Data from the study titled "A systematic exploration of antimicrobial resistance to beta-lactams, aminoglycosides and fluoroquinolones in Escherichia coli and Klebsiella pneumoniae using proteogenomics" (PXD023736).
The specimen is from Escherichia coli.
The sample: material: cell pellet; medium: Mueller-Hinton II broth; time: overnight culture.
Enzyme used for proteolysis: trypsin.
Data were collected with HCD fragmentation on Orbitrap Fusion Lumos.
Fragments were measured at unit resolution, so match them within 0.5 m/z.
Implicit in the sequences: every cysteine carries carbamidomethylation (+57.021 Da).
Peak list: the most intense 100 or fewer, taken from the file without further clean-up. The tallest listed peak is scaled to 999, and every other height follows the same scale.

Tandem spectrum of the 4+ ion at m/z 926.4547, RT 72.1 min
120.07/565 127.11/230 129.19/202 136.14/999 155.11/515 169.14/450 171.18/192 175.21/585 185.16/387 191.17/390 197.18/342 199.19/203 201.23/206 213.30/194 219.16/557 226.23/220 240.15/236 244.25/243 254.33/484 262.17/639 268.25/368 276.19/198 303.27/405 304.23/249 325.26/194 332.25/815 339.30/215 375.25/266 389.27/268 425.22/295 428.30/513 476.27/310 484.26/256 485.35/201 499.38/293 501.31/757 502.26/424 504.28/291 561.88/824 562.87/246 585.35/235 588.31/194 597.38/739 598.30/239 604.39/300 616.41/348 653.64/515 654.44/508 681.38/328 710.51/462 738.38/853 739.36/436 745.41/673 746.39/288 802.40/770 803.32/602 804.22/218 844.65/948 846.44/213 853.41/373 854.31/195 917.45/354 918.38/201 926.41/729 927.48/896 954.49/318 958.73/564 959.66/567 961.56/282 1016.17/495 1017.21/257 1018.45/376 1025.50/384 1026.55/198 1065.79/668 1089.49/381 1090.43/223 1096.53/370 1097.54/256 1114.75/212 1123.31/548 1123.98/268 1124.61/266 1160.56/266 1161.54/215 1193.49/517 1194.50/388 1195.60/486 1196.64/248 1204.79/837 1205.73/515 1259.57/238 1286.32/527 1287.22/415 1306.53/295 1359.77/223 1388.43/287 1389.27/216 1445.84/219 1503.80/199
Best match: M[+15.9949]AIGPVIDN[+0.9840]GFYYDVDLDRTLTQEDVEALEKR (0.70); alternatively M[+15.9949]AIGPVIDNGFYYDVDLDRTLTQEDVEALEKR with an M+1 precursor (0.30)
Protein match: Threonine--tRNA ligase (thrS, Q8XE27) | Location: 92-123 | Species: Escherichia coli | Neutral mass: 3701.790 Da
Interpreted peaks (top candidate): 136.14 (imm(Y)), 844.65 (y7), 1204.79 (y20^2), 332.25 (b3), 745.41 (y6), 1065.79 (y18^2), 175.21 (y1), 959.66 (y8), 958.73 (y16^2), 219.16 (b2), 1123.31 (y19^2), 1286.32 (y21^2), 1193.49 (b21^2), 1016.17 (y17^2), 303.27 (y2), 191.17 (a2), 616.41 (y5), 746.39 (y6+i), 1388.43 (y23^2), 389.27 (b4), 585.35 (b6), 1359.77 (y22^2), 1445.84 (y24^2), 201.23 (b2-H2O)